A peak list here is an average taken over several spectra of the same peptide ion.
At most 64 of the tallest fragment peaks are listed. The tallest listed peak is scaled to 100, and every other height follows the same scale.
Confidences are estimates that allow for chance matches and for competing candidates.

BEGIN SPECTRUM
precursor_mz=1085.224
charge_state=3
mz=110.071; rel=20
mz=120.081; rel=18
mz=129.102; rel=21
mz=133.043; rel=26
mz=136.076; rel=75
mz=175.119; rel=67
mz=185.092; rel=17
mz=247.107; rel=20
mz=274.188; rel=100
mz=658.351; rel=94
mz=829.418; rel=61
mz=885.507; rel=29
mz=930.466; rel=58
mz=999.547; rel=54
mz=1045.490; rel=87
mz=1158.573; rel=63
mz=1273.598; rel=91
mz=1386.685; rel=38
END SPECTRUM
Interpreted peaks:
m/z 274.188: y2
m/z 658.351: y6
m/z 1273.598: y12
m/z 1045.490: y10
m/z 136.076: imm(Y)
m/z 175.119: y1
m/z 1158.573: y11
m/z 829.418: y8
m/z 930.466: y9
m/z 999.547: b10
m/z 1386.685: y13
m/z 885.507: b9
Peptide call: EGIKGSSLLNYVLGTYTAIDLDTGNPATDVR
Certainty: 0.90
Close rivals: none close
Modifications: none; Calculated monoisotopic mass: 3252.6514 Da; Matched intensity: 87%; Backbone bonds with an ion: 11 of 30; Source protein: Desmoglein-4 (DSG4, Q86SJ6); Location: 396-426; Organism: Homo sapiens; Order not shown by the fragments: E1-L9, Y11-A18, G24-N25, P26-D29

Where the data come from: Organism of origin: Homo sapiens. The fragmentation method was HCD.